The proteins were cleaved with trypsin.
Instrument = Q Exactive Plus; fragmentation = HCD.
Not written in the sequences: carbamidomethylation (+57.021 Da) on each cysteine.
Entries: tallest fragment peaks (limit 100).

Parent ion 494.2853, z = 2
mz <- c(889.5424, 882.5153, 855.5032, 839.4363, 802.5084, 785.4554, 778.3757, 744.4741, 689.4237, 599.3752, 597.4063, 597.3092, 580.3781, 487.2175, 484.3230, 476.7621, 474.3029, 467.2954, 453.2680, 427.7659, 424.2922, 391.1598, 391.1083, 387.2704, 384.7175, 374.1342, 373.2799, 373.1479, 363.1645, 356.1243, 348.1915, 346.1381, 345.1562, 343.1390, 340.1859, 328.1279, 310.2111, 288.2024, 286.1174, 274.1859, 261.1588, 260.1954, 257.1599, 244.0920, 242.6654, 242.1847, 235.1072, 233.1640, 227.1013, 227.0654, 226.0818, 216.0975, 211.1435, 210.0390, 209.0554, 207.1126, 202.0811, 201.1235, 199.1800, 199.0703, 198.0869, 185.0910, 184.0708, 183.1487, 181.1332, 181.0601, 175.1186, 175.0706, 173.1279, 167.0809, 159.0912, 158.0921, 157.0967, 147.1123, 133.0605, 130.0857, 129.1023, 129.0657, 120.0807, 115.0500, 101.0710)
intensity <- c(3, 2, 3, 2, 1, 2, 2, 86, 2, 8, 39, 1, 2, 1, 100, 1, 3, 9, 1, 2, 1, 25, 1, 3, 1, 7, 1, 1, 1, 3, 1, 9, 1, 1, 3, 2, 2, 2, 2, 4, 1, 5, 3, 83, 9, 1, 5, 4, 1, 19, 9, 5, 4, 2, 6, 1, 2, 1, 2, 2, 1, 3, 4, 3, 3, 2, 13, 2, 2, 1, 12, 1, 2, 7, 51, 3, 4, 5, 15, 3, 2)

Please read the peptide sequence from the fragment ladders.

A precursor at m/z 494.2853 with charge 2+ means a neutral mass of 986.556 Da.

y series | from C-terminus | start H2O + H+ (19.018):
y1 175.1186: +156.1008 = R
y2 274.1859: +99.0673 = V
y3 387.2704: +113.0845 = L/I
y4 484.3230: +97.0526 = P
y5 597.4063: +113.0833 = L/I
y6 744.4741: +147.0678 = F
Remainder from the last y ion to MH+: 243.09 = possibly D + Q, or E + N, or G + W

b fragments, read from the N-terminus, starting with one proton (1.007):
b2 244.0920: +243.0847 = possibly D + Q, or E + N, or G + W
b3 391.1598: +147.0678 = F

So far the sequence reads (243.0847 Da)FLPLVR, with masses in place of the unread parts. Leu and Ile weigh the same, so both are written L.

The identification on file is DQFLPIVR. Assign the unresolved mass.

DQ accounts for the 243.0847 gap (calc. 243.086).
Calculated mass 986.555 Da; observed 986.556 Da.

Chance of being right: 0.99
Interpreted peaks: y1 175.12, y2 274.19, y3 387.27, y4 484.32, y4++ 242.67, y5 597.41, y6 744.47, b2 244.09, b3 391.16, y1-NH3 158.09, y2-NH3 257.16, y4-NH3 467.30, y5-NH3 580.38, y7-NH3 855.50, b2-H2O 226.08, b2-NH3 227.07, b3-H2O 373.15, b3-NH3 374.13, b4-NH3 487.22, a2 216.10, a3 363.16, internal-LP-CO 183.15, internal-LP 211.14, internal-FL-CO 233.16, internal-FL 261.16, internal-PIV 310.21, Q immonium 101.07, F immonium 120.08